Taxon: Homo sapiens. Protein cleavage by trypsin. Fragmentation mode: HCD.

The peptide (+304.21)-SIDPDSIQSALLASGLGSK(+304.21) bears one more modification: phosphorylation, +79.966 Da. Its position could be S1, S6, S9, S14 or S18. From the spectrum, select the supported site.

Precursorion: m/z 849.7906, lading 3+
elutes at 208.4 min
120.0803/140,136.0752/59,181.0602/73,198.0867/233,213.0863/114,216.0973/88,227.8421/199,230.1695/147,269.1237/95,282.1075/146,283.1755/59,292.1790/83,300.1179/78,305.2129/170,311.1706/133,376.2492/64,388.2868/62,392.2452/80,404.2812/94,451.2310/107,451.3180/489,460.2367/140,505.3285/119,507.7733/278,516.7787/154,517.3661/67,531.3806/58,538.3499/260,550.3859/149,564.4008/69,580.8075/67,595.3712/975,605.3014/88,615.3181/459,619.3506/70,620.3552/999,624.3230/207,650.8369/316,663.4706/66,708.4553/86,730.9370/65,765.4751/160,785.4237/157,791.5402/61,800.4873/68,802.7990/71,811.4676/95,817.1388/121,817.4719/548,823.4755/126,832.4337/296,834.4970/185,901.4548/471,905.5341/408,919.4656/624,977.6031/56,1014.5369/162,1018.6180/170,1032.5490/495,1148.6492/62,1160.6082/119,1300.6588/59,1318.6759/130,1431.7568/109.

The modification lies on S14, hence (+304.21)-SIDPDSIQSALLAS(+79.97)GLGSK(+304.21). Supporting ion data: y2 at 538.3499, y3 at 595.3712 and y5 at 765.4751. Fit: S14, not S18. The fragment evidence, b10 at 1318.6759 and b11 at 1431.7568, agrees with S14 but not with S9. Modification at S14 explains b6 at 919.4656, b7 at 1032.5490 and b10 at 1318.6759; modification at S6 does not.

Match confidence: very strong, 99%
Peak labels:
- 198.0867: QS-H2O internal
- 213.0863: DP internal
- 216.0973: QS internal
- 282.1075: PDS-H2O internal
- 300.1179: PDS internal
- 305.2129: whole tag
- 392.2452: b1
- 451.3180: y1
- 505.3285: b2
- 538.3499: y2
- 595.3712: y3
- 620.3552: b3
- 708.4553: y4
- 765.4751: y5
- 832.4337: b5
- 834.4970: y6-H3PO4
- 901.4548: b6-H2O
- 905.5341: y7-H3PO4
- 919.4656: b6
- 1014.5369: b7-H2O
- 1018.6180: y8-H3PO4
- 1032.5490: b7
- 1160.6082: b8
- 1300.6588: b10-H2O
- 1318.6759: b10
- 1431.7568: b11